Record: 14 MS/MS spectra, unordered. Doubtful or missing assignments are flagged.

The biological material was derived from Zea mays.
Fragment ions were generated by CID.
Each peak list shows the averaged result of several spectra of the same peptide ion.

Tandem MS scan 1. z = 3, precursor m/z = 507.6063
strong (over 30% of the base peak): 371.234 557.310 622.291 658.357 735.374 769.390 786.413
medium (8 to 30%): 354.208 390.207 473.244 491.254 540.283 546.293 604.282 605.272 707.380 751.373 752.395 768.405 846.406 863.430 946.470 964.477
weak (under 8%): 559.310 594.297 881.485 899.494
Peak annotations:
* 354.208 = y3-NH3
* 371.234 = y3
* 390.207 = b3
* 473.244 = b4-H2O
* 491.254 = b4
* 540.283 = y4-NH3
* 557.310 = y4
* 594.297 = a5
* 604.282 = b5-H2O
* 622.291 = b5
* 658.357 = y5
* 707.380 = a6
* 735.374 = b6
* 768.405 = y6-H2O
* 769.390 = y6-NH3
* 786.413 = y6
* 846.406 = b7-NH3
* 863.430 = b7
* 881.485 = y7-H2O
* 899.494 = y7
* 946.470 = b8-H2O
* 964.477 = b8
Putative IDs: {"KNFTMLQTWPVR": 0.99}

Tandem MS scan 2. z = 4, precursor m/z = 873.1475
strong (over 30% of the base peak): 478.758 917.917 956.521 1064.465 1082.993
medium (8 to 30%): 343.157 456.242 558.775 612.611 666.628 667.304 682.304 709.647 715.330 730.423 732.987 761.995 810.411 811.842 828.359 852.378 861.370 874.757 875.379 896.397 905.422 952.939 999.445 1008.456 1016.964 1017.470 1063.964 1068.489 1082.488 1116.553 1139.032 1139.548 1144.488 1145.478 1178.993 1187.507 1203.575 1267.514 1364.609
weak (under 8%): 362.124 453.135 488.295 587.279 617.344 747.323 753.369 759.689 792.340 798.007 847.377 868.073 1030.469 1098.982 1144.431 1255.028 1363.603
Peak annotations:
* 453.135 = internal YEC(cam)
* 478.758 = y8(2+)
* 488.295 = y4
* 558.775 = y9(2+)
* 617.344 = y5
* 666.628 = b17(3+)
* 682.304 = y11(2+)
* 709.647 = b18(3+)
* 730.423 = y6
* 811.842 = b14(2+)
* 828.359 = y13(2+)
* 852.378 = b15-H2O(2+)
* 861.370 = b15(2+)
* 917.917 = b16(2+)
* 956.521 = y8
* 999.445 = b17(2+)
* 1063.964 = b18(2+)
* 1064.465 = y26(3+)
* 1116.553 = y9
* 1178.993 = b20-NH3(2+)
* 1187.507 = b20(2+)
* 1203.575 = y10
* 1267.514 = b21(2+)
* 1363.603 = y11
* 1364.609 = y11 M+1
Putative IDs: {"KLGDLMNESHYSC(cam)SVLYEC(cam)SC(cam)PELEELVK": 0.90}

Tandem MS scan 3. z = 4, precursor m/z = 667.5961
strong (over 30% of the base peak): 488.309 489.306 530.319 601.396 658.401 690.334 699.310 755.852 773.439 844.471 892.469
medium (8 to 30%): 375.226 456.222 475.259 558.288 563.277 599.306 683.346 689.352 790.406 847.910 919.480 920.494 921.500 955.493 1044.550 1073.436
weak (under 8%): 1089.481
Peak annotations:
* 375.226 = y3
* 488.309 = y4
* 601.396 = y5
* 658.401 = y6
* 699.310 = b12(2+)
* 755.852 = b13(2+)
* 773.439 = y7
* 844.471 = y8
* 847.910 = b15(2+)
* 955.493 = y9-H2O
* 1044.550 = y10
Putative IDs: {"IENVEGLNHFDEILAEADGIILSR": 0.90}

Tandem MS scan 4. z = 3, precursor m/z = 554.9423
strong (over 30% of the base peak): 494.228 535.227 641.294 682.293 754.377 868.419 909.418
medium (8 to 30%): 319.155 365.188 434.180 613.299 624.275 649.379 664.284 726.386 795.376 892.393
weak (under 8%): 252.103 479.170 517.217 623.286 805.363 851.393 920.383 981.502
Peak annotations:
* 252.103 = b2
* 319.155 = y3
* 365.188 = b3
* 434.180 = y4
* 479.170 = internal FTDD
* 494.228 = b4
* 517.217 = y5-H2O
* 535.227 = y5
* 613.299 = a5
* 623.286 = b5-H2O
* 641.294 = b5
* 664.284 = y6-H2O
* 682.293 = y6
* 726.386 = a6
* 754.377 = b6
* 795.376 = y7
* 851.393 = b7-NH3
* 868.419 = b7
* 892.393 = y8-NH3
* 909.418 = y8
* 981.502 = b8
Putative IDs: {"HNLEFINIFTDDGK": 0.99}

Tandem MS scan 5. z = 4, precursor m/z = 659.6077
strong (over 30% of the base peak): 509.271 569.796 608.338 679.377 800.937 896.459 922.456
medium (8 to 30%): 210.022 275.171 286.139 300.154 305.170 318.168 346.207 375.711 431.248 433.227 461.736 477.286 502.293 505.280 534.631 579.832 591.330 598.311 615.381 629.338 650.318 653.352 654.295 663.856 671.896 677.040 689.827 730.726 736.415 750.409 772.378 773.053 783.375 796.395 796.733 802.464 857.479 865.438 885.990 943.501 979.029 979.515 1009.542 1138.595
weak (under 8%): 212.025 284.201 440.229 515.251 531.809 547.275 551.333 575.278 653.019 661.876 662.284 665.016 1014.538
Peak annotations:
* 275.171 = y3
* 286.139 = internal LGD
* 300.154 = internal ELG
* 346.207 = y4
* 375.711 = y8(2+)
* 433.227 = y9(2+)
* 461.736 = y10(2+)
* 509.271 = y5
* 608.338 = y6
* 629.338 = b16(3+)
* 653.019 = b17(3+)
* 653.352 = b17(3+) M+1
* 671.896 = b11(2+)
* 679.377 = y7
* 736.415 = b12(2+)
* 750.409 = y8
* 800.937 = b13(2+)
* 857.479 = b14(2+)
* 865.438 = y9
* 885.990 = b15(2+)
* 922.456 = y10
* 943.501 = b16(2+)
* 979.029 = b17(2+)
* 979.515 = b17(2+) M+1
* 1014.538 = b18(2+)
Putative IDs: {"LAKYNQLLRIEEELGDAAVYAGAK": 0.90}

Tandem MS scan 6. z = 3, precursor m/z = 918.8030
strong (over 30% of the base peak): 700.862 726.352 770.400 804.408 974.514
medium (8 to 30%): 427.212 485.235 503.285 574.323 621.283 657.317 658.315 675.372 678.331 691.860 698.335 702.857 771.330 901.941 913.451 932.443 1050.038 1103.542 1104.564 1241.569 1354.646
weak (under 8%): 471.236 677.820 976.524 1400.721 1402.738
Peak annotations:
* 427.212 = internal PSLE
* 471.236 = b4
* 503.285 = y5
* 574.323 = y6
* 657.317 = b5
* 675.372 = y7
* 691.860 = y14-H2O(2+)
* 700.862 = y14(2+)
* 770.400 = b6
* 804.408 = y8
* 974.514 = y10
* 1103.542 = y11
* 1241.569 = b10
* 1354.646 = b11
* 1400.721 = y14
Putative IDs: {"LEDLWLNDNQIPSLEGIETALAGSR": 0.90}

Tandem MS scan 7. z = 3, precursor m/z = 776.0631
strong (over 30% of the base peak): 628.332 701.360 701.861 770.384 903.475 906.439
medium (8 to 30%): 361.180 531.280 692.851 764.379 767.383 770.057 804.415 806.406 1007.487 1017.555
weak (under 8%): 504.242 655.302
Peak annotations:
* 361.180 = y3
* 504.242 = y9(2+)
* 531.280 = y5
* 628.332 = y6
* 655.302 = y13(2+)
* 701.861 = b14-H2O(2+)
* 767.383 = b15-H2O(2+)
* 770.057 = prec-H2O(3+)
* 770.384 = prec-NH3(3+)
* 906.439 = y8
* 1007.487 = y9
* 1017.555 = b9
Putative IDs: {"KDLYGN(deam)IVLSGGTTMFPGIADR": 0.90}

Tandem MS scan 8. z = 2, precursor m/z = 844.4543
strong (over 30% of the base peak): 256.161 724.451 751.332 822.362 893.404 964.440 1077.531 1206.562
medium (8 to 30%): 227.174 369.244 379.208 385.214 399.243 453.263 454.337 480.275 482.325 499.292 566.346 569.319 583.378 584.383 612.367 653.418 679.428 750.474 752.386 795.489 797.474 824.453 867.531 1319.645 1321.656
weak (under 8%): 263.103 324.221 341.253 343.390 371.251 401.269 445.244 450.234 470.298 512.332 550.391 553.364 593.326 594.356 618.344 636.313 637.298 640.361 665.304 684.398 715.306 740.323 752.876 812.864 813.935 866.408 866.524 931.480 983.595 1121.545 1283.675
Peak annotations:
* 227.174 = internal LL
* 256.161 = b3
* 341.253 = a4
* 369.244 = b4
* 379.208 = y3
* 450.234 = y4
* 454.337 = a5
* 482.325 = b5
* 636.313 = y6
* 724.451 = b7
* 751.332 = y7
* 752.386 = y15(2+)
* 752.876 = y15(2+) M+1
* 795.489 = b8
* 822.362 = y8
* 866.524 = b9
* 893.404 = y9
* 964.440 = y10
* 1077.531 = y11
* 1206.562 = y12
* 1319.645 = y13
Putative IDs: {"LAALLELAAADDAAGFR": 0.99}

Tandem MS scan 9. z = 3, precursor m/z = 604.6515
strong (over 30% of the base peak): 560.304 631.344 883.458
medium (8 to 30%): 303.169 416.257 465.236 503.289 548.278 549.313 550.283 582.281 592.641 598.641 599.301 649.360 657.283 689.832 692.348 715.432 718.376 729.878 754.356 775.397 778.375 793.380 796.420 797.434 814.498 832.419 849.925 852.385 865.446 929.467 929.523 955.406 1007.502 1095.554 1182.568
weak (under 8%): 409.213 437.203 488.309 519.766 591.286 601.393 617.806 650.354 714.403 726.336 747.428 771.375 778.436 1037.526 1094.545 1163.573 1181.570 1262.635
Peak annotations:
* 303.169 = y3
* 416.257 = y4
* 437.203 = internal LDAH
* 465.236 = y11(2+)
* 503.289 = y5
* 550.283 = b5
* 560.304 = y6
* 582.281 = y13(2+)
* 591.286 = b12(2+)
* 598.641 = prec-H2O(3+)
* 617.806 = b13-H2O(2+)
* 631.344 = y7
* 649.360 = b6
* 650.354 = b6 M+1
* 689.832 = b15-H2O(2+)
* 718.376 = y8
* 775.397 = y9
* 793.380 = y17(2+)
* 796.420 = b7
* 797.434 = b7 M+1
* 832.419 = y10
* 849.925 = y18(2+)
* 865.446 = b8-H2O
* 883.458 = b8
* 929.467 = y11
* 1037.526 = b10
* 1094.545 = b11
* 1163.573 = y13
* 1181.570 = b12
* 1182.568 = b12 M+1
* 1262.635 = y14
Putative IDs: {"ILDAHVFSPGGSAGSLAGR": 0.99}

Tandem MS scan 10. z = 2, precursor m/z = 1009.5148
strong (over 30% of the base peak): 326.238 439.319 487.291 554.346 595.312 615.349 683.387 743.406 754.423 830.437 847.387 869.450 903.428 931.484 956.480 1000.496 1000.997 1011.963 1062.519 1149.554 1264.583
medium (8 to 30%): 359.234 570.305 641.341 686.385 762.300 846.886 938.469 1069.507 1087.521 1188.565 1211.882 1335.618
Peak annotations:
* 326.238 = b3
* 359.234 = y3
* 439.319 = b4
* 487.291 = y4
* 554.346 = b5
* 615.349 = y5
* 683.387 = b6
* 686.385 = y6
* 743.406 = y7
* 754.423 = b7
* 830.437 = y8
* 846.886 = y16(2+)
* 847.387 = y16(2+) M+1
* 869.450 = b8
* 903.428 = y17(2+)
* 931.484 = y9
* 938.469 = b9-H2O
* 956.480 = b9
* 1000.496 = prec-H2O(2+)
* 1000.997 = prec-NH3(2+)
* 1062.519 = y10
* 1069.507 = b10-H2O
* 1087.521 = b10
* 1149.554 = y11
* 1188.565 = b11
* 1264.583 = y12
* 1335.618 = y13
Putative IDs: {"IVILDEADSMTSGAQQALR": 0.99}

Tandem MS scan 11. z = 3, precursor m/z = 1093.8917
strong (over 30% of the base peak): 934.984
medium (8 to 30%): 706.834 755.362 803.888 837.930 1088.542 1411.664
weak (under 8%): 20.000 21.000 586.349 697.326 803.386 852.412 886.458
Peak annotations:
* 586.349 = y5
* 697.326 = b13-H2O(2+)
* 803.386 = b15(2+)
* 803.888 = b15(2+) M+1
* 837.930 = y15(2+)
* 886.458 = y16(2+)
* 934.984 = y17(2+)
* 1411.664 = b13
Putative IDs: {"IQRPEASEPSQSTPPPPPPQQQQTSPLQTK": 0.60, "another sequence or form": 0.40}

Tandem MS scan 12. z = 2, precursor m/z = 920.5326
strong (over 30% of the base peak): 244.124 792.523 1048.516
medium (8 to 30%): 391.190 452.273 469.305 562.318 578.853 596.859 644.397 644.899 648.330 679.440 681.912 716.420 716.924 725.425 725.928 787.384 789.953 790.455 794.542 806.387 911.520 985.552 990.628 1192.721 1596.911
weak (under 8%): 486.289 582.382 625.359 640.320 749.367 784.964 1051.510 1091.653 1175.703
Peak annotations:
* 244.124 = y2
* 391.190 = y3
* 469.305 = b4
* 596.859 = b11(2+)
* 644.397 = b12-H2O(2+)
* 644.899 = b12-H2O(2+) M+1
* 648.330 = y6
* 679.440 = b6
* 681.912 = b13(2+)
* 716.420 = b14-H2O(2+)
* 725.425 = b14(2+)
* 725.928 = b14(2+) M+1
* 749.367 = y7
* 789.953 = b15-H2O(2+)
* 790.455 = b15-NH3(2+)
* 792.523 = b7
* 911.520 = prec-H2O(2+)
* 990.628 = b9
* 1048.516 = y10
* 1091.653 = b10
* 1192.721 = b11
* 1596.911 = b15
Putative IDs: {"KLNLPILPTTTIGSFPQ": 0.99}

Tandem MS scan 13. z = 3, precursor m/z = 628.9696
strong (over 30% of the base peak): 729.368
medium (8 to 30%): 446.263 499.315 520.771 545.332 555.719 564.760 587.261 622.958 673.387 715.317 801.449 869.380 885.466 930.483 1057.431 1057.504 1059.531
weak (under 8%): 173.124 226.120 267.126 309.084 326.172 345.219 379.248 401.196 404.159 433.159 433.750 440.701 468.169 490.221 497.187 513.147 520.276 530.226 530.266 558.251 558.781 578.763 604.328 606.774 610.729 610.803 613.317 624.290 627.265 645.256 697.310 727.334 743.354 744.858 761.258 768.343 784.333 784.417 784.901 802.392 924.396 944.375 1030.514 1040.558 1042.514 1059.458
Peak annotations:
* 379.248 = b3
* 499.315 = y5
* 578.763 = b11(2+)
* 622.958 = prec-H2O(3+)
* 627.265 = b12-H2O(2+)
* 727.334 = b6
* 729.368 = y7
* 885.466 = y9
* 1057.431 = b10
* 1057.504 = y11
Putative IDs: {"KHIC(cam)GMTGDGVN(deam)DAPALK": 0.90}

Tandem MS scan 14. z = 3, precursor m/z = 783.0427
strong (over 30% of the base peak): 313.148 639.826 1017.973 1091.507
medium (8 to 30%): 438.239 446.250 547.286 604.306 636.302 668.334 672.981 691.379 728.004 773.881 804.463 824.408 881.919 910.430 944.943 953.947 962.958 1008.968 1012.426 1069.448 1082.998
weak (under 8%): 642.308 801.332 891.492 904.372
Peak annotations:
* 313.148 = y2
* 438.239 = b4
* 446.250 = b9(2+)
* 547.286 = b11(2+)
* 604.306 = b12(2+)
* 639.826 = b13(2+)
* 668.334 = b14(2+)
* 691.379 = b7
* 773.881 = b16(2+)
* 801.332 = y7
* 804.463 = b8
* 824.408 = b17(2+)
* 881.919 = b18(2+)
* 891.492 = b9
* 910.430 = b19(2+)
* 944.943 = b20-H2O(2+)
* 953.947 = b20(2+)
* 1008.968 = b21-H2O(2+)
* 1012.426 = y9
* 1017.973 = b21(2+)
* 1069.448 = y10
* 1082.998 = b22-NH3(2+)
* 1091.507 = b22(2+)
Putative IDs: {"KHTAPGVLSMANAGPNTN(deam)GSQFF": 0.98}